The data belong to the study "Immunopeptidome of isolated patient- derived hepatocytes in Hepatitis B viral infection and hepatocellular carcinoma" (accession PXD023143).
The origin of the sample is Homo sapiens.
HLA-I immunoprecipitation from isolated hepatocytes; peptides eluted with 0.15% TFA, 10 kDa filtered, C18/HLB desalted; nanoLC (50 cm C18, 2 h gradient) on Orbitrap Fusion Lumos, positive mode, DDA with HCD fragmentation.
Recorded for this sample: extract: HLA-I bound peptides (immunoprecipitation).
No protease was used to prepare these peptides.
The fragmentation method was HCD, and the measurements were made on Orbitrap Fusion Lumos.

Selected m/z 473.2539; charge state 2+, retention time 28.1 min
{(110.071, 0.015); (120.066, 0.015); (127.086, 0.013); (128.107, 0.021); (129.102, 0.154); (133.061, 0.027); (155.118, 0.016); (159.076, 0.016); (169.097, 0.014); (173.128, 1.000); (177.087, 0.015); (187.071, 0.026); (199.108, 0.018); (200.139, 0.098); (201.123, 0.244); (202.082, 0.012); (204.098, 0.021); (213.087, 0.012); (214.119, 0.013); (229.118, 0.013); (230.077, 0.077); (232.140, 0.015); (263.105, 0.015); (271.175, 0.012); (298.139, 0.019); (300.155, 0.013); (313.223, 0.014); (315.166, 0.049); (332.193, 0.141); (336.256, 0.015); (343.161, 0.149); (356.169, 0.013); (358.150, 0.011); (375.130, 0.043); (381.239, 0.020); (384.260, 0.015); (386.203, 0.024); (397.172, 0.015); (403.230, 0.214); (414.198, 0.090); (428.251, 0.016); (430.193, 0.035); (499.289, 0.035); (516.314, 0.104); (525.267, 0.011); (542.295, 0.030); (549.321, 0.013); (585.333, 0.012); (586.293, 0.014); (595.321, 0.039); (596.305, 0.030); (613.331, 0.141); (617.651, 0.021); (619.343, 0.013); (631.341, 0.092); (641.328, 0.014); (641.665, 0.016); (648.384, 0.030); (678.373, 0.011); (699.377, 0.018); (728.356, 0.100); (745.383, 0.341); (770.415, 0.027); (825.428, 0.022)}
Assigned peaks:
mz,ion
133.06,y1
204.10,y2
332.19,y3
403.23,y4
516.31,y5
631.34,y6
745.38,y7
201.12,b2
315.17,b3
430.19,b4
187.07,y2-NH3
386.20,y4-NH3
499.29,y5-NH3
613.33,y6-H2O
728.36,y7-NH3
298.14,b3-NH3
525.27,b5-H2O
596.31,b6-H2O
173.13,a2
200.14,AK internal
202.08,ND-CO internal
214.12,VN internal
229.12,DI internal
230.08,ND internal
271.18,AKA internal
300.16,DIA internal
313.22,IAK internal
343.16,NDI internal
384.26,IAKA internal
414.20,NDIA internal
428.25,DIAK internal
Interpretation: TVNDIAKAN, probability 99%
Molecular formula: C39H68N12O15
Monoisotopic mass: 944.4927 Da
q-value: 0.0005
Protein's organism: Staphylococcus aureus
Order not shown by the fragments: T1-V2